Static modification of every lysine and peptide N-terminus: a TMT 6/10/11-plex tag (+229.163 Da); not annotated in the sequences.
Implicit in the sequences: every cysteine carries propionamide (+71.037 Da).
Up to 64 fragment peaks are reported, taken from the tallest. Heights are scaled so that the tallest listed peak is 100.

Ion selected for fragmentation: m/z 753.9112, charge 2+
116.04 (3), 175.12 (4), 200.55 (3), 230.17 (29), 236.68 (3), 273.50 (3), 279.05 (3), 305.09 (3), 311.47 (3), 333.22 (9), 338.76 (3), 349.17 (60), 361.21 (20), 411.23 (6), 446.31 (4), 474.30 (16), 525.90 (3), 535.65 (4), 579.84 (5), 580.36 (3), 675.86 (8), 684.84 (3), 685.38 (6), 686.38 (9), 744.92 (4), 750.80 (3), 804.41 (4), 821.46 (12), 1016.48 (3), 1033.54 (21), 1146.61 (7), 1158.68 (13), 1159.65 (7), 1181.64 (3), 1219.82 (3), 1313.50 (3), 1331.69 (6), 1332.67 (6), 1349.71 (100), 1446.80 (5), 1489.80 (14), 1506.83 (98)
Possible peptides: {"MLPDKDCR": "99%"}
Modified residues: only the fixed ones
Molecular formula: C58[13C]8H113N15[15N]2O18S2
Monoisotopic mass: 1505.8100 Da
Share of listed intensity explained: 62%
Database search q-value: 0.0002
Protein match: Cofilin-1 (Cfl1, P18760)
Organism: Mus musculus
Observed mass: 1505.808 Da
Peak annotations: 175.12 (y1+), 349.17 (y2+), 821.46 (y4+), 411.23 (y4++), 1033.54 (y6+), 1146.61 (y7+), 361.21 (b1+), 474.30 (b2+), 686.38 (b4+), 1158.68 (b6+), 579.84 (b6++), 804.41 (y4-NH3+), 333.22 (a1+), 446.31 (a2+), 744.92 (precursor-H2O++), 1506.83 (precursor+), 685.38 (int(PDKD)), 230.17 (tag ion)

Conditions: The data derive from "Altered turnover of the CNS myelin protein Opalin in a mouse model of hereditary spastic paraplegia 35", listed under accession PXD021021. The origin of the sample is Mus musculus. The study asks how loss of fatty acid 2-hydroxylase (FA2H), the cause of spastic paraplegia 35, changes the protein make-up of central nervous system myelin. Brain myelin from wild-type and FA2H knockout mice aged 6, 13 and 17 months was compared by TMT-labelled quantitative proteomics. Experimental condition: material: brain myelin; mixed conditions: wild type and FA2H knockout at 6, 13 and 17 months. Proteins were cut into peptides with trypsin. The mass spectrometer was LTQ Orbitrap Velos. Note that fragments of known charge are reported as if singly charged.